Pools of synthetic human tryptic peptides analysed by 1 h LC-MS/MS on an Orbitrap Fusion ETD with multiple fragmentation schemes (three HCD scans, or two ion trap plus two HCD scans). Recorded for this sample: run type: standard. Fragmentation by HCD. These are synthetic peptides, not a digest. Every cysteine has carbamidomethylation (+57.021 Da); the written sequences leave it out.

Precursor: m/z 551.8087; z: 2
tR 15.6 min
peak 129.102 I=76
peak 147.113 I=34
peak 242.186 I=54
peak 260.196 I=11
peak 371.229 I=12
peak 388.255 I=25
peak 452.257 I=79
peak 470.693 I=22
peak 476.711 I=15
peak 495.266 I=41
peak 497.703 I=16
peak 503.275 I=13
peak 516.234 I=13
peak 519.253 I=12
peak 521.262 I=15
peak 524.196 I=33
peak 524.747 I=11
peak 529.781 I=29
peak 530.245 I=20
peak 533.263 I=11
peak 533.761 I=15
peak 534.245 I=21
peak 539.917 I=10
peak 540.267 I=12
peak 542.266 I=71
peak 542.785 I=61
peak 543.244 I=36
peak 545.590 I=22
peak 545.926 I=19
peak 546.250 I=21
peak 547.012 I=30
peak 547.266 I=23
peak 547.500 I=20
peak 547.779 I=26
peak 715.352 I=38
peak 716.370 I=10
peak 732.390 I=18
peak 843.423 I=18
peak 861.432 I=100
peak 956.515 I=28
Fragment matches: 147.11 is y1 +K; 260.20 is y2 +L; 388.26 is y3 +Q; 503.28 is y4 +D; 732.39 is y6 +QT; 861.43 is y7 +E; 495.27 is y8^2 +K; 242.19 is b2 +LK; 371.23 is b3 +E; 715.35 is b6 +QTD; 843.42 is b7 +Q; 956.52 is b8 +L; 129.10 is y1-H2O
Possible peptides: {"LKEQTDQLK": "secure"}
PTMs: none
Chemical formula: C47H83N13O17
Monoisotopic mass: 1101.6030 Da
Matched intensity: 41%
Bond coverage: 7 of 8
Order not shown by the fragments: Q4-T5